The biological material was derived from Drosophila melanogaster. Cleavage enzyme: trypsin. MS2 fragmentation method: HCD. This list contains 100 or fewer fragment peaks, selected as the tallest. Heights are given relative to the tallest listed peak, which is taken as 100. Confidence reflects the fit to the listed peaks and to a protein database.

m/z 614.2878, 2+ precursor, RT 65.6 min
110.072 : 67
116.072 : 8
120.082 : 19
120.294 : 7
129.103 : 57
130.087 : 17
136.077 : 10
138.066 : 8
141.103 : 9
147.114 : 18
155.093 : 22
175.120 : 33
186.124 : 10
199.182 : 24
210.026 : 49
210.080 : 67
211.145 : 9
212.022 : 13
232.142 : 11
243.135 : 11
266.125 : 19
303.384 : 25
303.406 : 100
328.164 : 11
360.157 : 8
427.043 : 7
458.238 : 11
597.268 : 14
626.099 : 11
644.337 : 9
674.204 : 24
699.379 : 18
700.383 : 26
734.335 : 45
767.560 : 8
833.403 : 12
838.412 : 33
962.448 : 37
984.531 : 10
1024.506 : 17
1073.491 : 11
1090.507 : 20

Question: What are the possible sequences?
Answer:
1) HQEVPMEMAR (confidence 99%)

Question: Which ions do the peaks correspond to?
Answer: 175.120 y1+, 734.335 y6+, 833.403 y7+, 962.448 y8+, 1090.507 y9+, 266.125 b2+, 110.072 immonium H

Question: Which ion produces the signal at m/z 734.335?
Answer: The ion at m/z 734.335 is y6+, corresponding to the last 6 residues (PMEMAR), charge 1+.

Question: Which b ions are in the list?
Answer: b2.

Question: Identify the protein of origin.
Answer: SD17025p (Dmel\CG7632, Q9VP50), residues 252 to 261.